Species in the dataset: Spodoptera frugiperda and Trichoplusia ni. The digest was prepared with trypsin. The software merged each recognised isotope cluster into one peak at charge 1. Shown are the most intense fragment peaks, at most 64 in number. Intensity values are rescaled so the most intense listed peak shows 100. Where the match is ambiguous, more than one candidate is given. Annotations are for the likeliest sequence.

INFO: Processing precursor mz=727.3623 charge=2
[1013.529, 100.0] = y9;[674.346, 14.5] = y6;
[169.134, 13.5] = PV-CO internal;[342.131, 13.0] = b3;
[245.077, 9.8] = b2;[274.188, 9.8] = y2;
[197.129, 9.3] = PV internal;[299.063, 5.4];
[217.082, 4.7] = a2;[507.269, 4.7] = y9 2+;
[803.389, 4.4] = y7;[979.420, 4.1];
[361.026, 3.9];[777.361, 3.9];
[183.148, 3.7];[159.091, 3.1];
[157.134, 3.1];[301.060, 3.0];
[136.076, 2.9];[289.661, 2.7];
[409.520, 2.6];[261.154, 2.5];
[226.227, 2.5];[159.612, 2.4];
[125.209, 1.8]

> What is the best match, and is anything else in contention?
DEPVPLEPTSDVR - 99%